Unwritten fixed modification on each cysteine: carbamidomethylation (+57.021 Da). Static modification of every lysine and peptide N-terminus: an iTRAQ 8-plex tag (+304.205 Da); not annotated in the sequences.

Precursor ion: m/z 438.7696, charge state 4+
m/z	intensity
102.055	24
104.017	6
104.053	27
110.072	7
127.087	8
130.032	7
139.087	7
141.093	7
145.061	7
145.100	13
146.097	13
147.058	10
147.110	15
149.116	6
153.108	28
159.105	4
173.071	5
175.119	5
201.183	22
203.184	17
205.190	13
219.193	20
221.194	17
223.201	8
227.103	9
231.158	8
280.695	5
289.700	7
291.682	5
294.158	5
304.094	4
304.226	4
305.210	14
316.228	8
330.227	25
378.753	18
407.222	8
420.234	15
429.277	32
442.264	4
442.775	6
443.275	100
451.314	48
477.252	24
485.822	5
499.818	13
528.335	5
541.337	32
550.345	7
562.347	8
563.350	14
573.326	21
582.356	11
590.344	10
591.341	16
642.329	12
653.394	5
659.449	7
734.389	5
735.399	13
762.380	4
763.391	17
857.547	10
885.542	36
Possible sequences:
* RVVPEITAMK (prob. 99%)
Formula: C64[13C]14H138N20[15N]2O20S | Monoisotopic mass: 1751.0589 Da | Matched intensity: 44% | Residues the ladder does not order: none
What each peak is: y1 451.31 | y2 582.36 | y2 2+ 291.68 | y3 653.39 | b1 2+ 231.16 | b2 2+ 280.70 | b3 659.45 | b3 2+ 330.23 | b4 2+ 378.75 | b5 885.54 | b5 2+ 443.28 | b6 2+ 499.82 | b7 2+ 550.35 | b7-H2O 2+ 541.34 | a5 857.55 | immonium E 102.06 | immonium M 104.05 | tag ion 305.21

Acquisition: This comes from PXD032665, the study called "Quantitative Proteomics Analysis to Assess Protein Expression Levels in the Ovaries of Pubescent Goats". The biological source of the sample is Capra hircus. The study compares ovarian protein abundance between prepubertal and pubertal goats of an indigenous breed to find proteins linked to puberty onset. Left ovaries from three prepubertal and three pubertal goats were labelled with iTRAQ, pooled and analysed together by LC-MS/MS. Sample details: strain: Anhui white goat; material: ovary; itraq mix: prepubertal and pubertal ovaries. The protease used was trypsin. Spectra from Q Exactive HF.